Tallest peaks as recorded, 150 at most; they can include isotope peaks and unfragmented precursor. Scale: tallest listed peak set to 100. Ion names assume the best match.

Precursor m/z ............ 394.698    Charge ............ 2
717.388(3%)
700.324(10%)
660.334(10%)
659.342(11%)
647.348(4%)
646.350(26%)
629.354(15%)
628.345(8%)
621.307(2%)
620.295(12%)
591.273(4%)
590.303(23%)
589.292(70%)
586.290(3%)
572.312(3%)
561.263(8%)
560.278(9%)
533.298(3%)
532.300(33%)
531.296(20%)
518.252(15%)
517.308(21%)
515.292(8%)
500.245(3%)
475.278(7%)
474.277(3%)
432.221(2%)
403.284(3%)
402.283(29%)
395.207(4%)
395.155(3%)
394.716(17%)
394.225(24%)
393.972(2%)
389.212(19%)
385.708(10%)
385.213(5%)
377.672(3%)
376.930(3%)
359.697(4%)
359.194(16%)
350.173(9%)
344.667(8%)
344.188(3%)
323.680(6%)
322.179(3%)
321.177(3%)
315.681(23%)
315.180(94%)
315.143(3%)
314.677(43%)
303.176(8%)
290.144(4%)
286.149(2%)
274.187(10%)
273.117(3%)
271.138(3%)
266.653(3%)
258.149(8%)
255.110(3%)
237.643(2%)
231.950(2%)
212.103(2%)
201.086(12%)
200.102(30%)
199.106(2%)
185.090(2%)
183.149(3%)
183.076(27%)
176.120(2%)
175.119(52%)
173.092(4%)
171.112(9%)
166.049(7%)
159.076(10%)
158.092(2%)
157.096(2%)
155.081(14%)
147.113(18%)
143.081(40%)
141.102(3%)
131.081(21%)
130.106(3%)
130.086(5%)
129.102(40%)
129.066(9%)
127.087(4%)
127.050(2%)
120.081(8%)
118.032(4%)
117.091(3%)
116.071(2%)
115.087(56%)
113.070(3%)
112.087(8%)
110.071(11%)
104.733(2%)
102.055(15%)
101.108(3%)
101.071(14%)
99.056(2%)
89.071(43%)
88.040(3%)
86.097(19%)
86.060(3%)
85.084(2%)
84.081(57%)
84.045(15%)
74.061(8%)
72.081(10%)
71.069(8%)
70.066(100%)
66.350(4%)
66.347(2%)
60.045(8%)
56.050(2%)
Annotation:
m/z 175.119: y1 +R
m/z 290.144: y2 +D
m/z 389.212: y3 +V
m/z 518.252: y4 +E
m/z 589.292: y5 +A
m/z 200.102: b2 +AQ
m/z 271.138: b3 +A
m/z 158.092: y1-NH3
m/z 273.117: y2-NH3
m/z 500.245: y4-H2O
m/z 286.149: y5-H2O++
m/z 700.324: y6-NH3
m/z 350.173: y6-H2O++
m/z 183.076: b2-NH3
m/z 72.081: Imm-V
m/z 84.045: Imm-E-H2O
m/z 88.040: Imm-D
m/z 101.071: Imm-Q
m/z 102.055: Imm-E
m/z 112.087: Imm-R-NH3
m/z 176.120: y1 isotope
Suggested sequence: AQAEVDR
Estimated confidence: 0.75
Neutral mass: 787.381 Da

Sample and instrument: The study's record names Macaca mulatta and Rattus norvegicus. Digestion protease: trypsin. The mass spectrometer used for acquisition was Q Exactive.